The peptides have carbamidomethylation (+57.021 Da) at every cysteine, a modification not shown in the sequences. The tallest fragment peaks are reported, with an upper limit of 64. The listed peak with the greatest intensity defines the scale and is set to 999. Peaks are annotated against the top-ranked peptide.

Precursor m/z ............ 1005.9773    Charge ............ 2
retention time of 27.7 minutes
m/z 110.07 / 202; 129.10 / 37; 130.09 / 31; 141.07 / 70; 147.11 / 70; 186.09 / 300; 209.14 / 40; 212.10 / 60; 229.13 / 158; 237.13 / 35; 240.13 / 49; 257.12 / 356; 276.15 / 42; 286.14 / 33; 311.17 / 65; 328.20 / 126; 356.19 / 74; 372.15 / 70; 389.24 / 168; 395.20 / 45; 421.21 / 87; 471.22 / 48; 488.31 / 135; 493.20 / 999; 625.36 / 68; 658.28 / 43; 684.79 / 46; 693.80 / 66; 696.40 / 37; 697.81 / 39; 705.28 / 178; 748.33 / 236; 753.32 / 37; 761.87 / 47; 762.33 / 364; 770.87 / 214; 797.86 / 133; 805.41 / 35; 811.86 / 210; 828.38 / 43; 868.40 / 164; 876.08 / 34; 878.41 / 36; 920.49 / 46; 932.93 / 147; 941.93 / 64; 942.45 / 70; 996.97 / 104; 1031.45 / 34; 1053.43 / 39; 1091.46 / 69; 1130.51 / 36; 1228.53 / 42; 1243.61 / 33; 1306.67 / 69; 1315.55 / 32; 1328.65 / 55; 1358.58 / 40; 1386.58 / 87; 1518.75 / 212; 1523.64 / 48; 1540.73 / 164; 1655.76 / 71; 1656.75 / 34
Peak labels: 110.07 Imm-H, 129.10 y1-H2O, 130.09 y1-NH3, 147.11 y1, 186.09 b3, 209.14 internal HV-CO, 229.13 a4, 237.13 internal HV, 257.12 b4, 276.15 y2, 286.14 internal AVD, 328.20 a5, 356.19 b5, 389.24 y3, 395.20 internal SAHV, 471.22 b6, 488.31 y4, 625.36 y5, 658.28 b14(2+), 684.79 b15-H2O(2+), 693.80 b15(2+), 696.40 y6, 753.32 b16-H2O(2+), 761.87 y14-H2O(2+), 762.33 b16(2+), 770.87 y14(2+), 811.86 b17(2+), 828.38 y15(2+), 868.40 b18(2+), 920.49 y8, 932.93 b19(2+), 996.97 precursor-H2O(2+), 1091.46 b12, 1228.53 b13, 1315.55 b14, 1328.65 y12, 1386.58 b15, 1523.64 b16, 1540.73 y14, 1655.76 y15
First choice: GGAAVDPDSGLEHSAHVLEK and a sodium ion in place of a proton (+21.982 Da), position not fixed by the fragments
Confidence in the match: 90%
Protein: Poly [ADP-ribose] polymerase 1 (PARP1, P09874)
Residues: 529-548
Protein's organism: Homo sapiens

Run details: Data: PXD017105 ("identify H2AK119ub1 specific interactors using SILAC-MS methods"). The specimen is from Homo sapiens. The sample: strain: HEK293T; material: nuclear extract pull-down; extract: mononucleosome pull-down, in-gel digest; bait: H2AK119ub1 mononucleosome and unmodified H2A mononucleosome mixed. Digestion protease: trypsin. Instrument and fragmentation method: Q Exactive, HCD.